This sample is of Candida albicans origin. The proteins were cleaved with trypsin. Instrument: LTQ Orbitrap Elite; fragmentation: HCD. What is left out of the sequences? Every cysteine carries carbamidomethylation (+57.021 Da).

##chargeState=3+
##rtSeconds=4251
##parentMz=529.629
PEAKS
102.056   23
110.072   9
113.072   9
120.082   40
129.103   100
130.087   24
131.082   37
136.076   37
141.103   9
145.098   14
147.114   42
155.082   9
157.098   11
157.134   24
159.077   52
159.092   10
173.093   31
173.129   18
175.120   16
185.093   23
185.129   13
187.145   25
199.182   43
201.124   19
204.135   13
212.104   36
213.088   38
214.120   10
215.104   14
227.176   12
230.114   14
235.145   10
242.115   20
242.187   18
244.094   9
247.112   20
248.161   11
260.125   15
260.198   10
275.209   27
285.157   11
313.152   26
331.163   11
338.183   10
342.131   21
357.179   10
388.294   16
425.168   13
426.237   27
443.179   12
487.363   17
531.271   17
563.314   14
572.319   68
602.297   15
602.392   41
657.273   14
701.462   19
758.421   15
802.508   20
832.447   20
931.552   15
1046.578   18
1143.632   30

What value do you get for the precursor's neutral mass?
1585.865 Da, where the mass equals 3 times (m/z − 1.00728).

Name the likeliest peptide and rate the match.
TGTALPDETVDVLKK
Chance of being right: 99%

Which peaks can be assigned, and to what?
102.056: immonium E, 129.103: y1-H2O, 130.087: y1-NH3, 131.082: a2, 147.114: y1, 159.077: b2, 212.104: int. GTA-H2O, 230.114: int. GTA, 242.115: b3-H2O, 260.125: b3, 275.209: y2, 313.152: b4-H2O, 331.163: b4, 342.131: int. PDE, 388.294: y3, 426.237: b5-H2O, 443.179: int. PDET, 487.363: y4, 563.314: y10-H2O^2+, 572.319: y10^2+, 602.392: y5, 657.273: int. PDETVD, 701.462: y6, 802.508: y7, 931.552: y8, 1046.578: y9, 1143.632: y10

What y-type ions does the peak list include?
y1, y2, y3, y4, y5, y6, y7, y8, y9 and y10.

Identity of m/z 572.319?
The m/z 572.319 peak is y10^2+, meaning the last 10 residues (PDETVDVLKK), charge 2+.

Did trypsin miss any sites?
1 (after K14).